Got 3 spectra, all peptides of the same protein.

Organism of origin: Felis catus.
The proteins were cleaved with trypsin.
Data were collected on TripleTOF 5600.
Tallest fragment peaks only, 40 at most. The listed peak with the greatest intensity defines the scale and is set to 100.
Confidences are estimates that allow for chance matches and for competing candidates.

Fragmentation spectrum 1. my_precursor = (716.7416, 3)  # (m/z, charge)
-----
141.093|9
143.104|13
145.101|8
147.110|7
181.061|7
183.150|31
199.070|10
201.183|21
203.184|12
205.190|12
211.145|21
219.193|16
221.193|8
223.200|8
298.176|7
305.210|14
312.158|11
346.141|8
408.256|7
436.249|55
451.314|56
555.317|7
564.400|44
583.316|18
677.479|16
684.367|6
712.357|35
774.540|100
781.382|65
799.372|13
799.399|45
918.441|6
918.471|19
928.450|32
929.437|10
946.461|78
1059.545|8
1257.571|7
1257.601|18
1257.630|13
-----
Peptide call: [iTRAQ8plex]-MFESFIESVPLLK[iTRAQ8plex] [secure]
Identified fragments:
-----
141.093|9 [none]
143.104|13 [none]
145.101|8 [none]
147.110|7 [none]
181.061|7 [none]
183.150|31 [int PL-CO]
199.070|10 [none]
201.183|21 [none]
203.184|12 [none]
205.190|12 [none]
211.145|21 [int PL]
219.193|16 [none]
221.193|8 [none]
223.200|8 [none]
298.176|7 [none]
305.210|14 [whole tag]
312.158|11 [none]
346.141|8 [none]
408.256|7 [a1]
436.249|55 [b1]
451.314|56 [y1]
555.317|7 [a2]
564.400|44 [y2]
583.316|18 [b2]
677.479|16 [y3]
684.367|6 [a3]
712.357|35 [b3]
774.540|100 [y4]
781.382|65 [b4-H2O]
799.372|13 [none]
799.399|45 [b4]
918.441|6 [none]
918.471|19 [none]
928.450|32 [b5-H2O]
929.437|10 [none]
946.461|78 [b5]
1059.545|8 [b6]
1257.571|7 [none]
1257.601|18 [b8-H2O]
1257.630|13 [none]
-----

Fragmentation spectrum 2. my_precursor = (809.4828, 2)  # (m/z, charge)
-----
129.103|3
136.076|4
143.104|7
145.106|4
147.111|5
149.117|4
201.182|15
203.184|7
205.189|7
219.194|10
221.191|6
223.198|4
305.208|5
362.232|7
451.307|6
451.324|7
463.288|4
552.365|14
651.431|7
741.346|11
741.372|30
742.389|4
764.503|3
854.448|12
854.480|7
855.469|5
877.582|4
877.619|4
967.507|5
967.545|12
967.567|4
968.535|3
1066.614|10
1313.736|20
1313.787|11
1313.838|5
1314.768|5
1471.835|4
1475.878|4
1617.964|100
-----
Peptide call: [iTRAQ8plex]-GTYDILVTK[iTRAQ8plex] [secure]
Identified fragments:
-----
129.103|3 [none]
136.076|4 [immonium Y]
143.104|7 [none]
145.106|4 [none]
147.111|5 [none]
149.117|4 [none]
201.182|15 [none]
203.184|7 [none]
205.189|7 [none]
219.194|10 [none]
221.191|6 [none]
223.198|4 [none]
305.208|5 [none]
362.232|7 [b1]
451.307|6 [none]
451.324|7 [y1]
463.288|4 [b2]
552.365|14 [y2]
651.431|7 [y3]
741.346|11 [none]
741.372|30 [b4]
742.389|4 [none]
764.503|3 [y4]
854.448|12 [b5]
854.480|7 [none]
855.469|5 [none]
877.582|4 [none]
877.619|4 [y5]
967.507|5 [none]
967.545|12 [b6]
967.567|4 [none]
968.535|3 [none]
1066.614|10 [b7]
1313.736|20 [none]
1313.787|11 [none]
1313.838|5 [none]
1314.768|5 [none]
1471.835|4 [none]
1475.878|4 [none]
1617.964|100 [parent]
-----

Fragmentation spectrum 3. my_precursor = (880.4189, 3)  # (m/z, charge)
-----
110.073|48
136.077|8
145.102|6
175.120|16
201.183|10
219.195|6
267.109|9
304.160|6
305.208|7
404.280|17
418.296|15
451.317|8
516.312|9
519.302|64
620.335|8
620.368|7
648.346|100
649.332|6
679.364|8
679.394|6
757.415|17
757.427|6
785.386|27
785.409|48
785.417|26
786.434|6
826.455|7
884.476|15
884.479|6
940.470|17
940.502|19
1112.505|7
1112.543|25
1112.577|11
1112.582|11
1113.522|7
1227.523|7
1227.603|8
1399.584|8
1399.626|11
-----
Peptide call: [iTRAQ8plex]-VDEHVIDQGDDGDNFYVIER [secure]
Identified fragments:
-----
110.073|48 [immonium H]
136.077|8 [immonium Y]
145.102|6 [none]
175.120|16 [y1]
201.183|10 [none]
219.195|6 [none]
267.109|9 [int EH]
304.160|6 [y2]
305.208|7 [none]
404.280|17 [b1]
418.296|15 [none]
451.317|8 [none]
516.312|9 [y4]
519.302|64 [b2]
620.335|8 [none]
620.368|7 [a3]
648.346|100 [b3]
649.332|6 [b9^2+]
679.364|8 [y5]
679.394|6 [none]
757.415|17 [a4]
757.427|6 [none]
785.386|27 [none]
785.409|48 [b4]
785.417|26 [none]
786.434|6 [none]
826.455|7 [y6]
884.476|15 [none]
884.479|6 [b5]
940.470|17 [none]
940.502|19 [y7]
1112.505|7 [none]
1112.543|25 [y9]
1112.577|11 [none]
1112.582|11 [b7]
1113.522|7 [none]
1227.523|7 [none]
1227.603|8 [none]
1399.584|8 [none]
1399.626|11 [y12]
-----

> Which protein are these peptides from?
cAMP-dependent protein kinase type II-alpha regulatory subunit (PRKAR2A, A0ABI8AAM4).

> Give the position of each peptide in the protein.
VDEHVIDQGDDGDNFYVIER (159-178), GTYDILVTK (179-187), MFESFIESVPLLK (248-260).

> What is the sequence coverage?
42 of 401 residues; coverage 10%.